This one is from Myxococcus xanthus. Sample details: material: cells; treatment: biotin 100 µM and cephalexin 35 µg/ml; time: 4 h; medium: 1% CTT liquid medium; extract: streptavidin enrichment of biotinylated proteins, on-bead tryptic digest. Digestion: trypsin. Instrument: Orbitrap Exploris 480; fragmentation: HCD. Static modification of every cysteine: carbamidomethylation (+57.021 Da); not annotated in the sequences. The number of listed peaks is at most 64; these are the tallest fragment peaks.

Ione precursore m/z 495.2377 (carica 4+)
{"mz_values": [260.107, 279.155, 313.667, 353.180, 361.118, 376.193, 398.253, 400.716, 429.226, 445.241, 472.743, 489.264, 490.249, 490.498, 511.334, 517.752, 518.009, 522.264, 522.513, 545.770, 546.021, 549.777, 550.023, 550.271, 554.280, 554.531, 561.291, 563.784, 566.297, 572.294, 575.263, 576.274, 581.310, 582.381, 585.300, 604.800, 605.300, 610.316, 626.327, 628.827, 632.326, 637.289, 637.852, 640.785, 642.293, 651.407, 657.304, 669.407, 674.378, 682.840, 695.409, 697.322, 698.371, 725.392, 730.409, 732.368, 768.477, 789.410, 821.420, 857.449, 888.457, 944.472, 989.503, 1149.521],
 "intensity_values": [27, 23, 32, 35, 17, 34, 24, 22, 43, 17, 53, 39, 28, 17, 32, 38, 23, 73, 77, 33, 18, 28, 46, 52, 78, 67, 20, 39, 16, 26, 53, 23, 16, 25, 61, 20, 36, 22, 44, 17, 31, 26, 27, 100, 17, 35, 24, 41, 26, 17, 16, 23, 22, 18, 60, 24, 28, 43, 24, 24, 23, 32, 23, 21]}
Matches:
#1 GKDGVGAIMDNMDLEREK - fairly confident, 90%
Modified residues: none
Elemental formula: C80H136N24O30S2
Matched intensity: 19%
Bond coverage: 7 of 17
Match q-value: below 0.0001
Protein: Elongation factor G 1 (fusA1, Q1D9P5)
Protein's organism: Myxococcus xanthus
Measured neutral mass: 1976.922 Da
Order taken from the database: G1-A7, N11-M12, E15-K18
What each peak is: 517.752 y8(2+); 561.291 y4; 575.263 y9(2+); 585.300 b7; 640.785 y10(2+); 674.378 y5; 697.322 y11(2+); 698.371 b8; 789.410 y6; 1149.521 y9
Likely interfering peptide: RGLALASVYTSGGPDDLKR [z=4] - 398.253 b4; 511.334 b5; 669.407 b7; 768.477 b8; 857.449 y8